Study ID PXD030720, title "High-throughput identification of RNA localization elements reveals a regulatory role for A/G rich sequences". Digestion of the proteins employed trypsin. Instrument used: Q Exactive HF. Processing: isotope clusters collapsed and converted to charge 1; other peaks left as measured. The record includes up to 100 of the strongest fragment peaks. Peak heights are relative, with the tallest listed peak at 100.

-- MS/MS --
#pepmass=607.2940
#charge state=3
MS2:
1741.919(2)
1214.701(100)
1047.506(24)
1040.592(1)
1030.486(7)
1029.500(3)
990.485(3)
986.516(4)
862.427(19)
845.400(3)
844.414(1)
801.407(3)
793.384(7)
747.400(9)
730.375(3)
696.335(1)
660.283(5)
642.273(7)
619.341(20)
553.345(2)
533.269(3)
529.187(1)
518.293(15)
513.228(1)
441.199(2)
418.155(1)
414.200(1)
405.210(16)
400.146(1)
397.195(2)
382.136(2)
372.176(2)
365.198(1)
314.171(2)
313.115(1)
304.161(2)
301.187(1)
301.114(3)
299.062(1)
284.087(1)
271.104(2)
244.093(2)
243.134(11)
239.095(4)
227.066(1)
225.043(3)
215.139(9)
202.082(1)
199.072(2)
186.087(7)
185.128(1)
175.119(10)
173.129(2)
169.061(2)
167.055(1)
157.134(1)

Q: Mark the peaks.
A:
y9: 1047.51
y5: 619.34
y7: 862.43
y3: 405.21
y4: 518.29
b2: 243.13
y1: 175.12
a2: 215.14
y6: 747.40
b6-H2O: 642.27
int(GQ): 186.09
y9-NH3: 1030.49
b6: 660.28
y6-NH3: 730.38
y9-H2O: 1029.50
int(GQD): 301.11
y8: 990.49
y7-NH3: 845.40
y2: 304.16
b3: 372.18
int(QD): 244.09
b4-H2O: 441.20
y6-H2O++: 365.20
int(ESNS): 418.16
y7-H2O: 844.41
int(IGQD): 414.20
int(SN): 202.08

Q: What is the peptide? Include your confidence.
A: LEESNSIGQDQTLTER, almost certain, 99%

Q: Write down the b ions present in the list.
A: b2, b3 and b6.

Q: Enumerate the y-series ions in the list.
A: y1, y2, y3, y4, y5, y6, y7, y8 and y9.

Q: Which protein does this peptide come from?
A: SRSF protein kinase 1 (Srpk1, O70551), residues 330 to 345.

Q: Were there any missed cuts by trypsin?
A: Count: 0.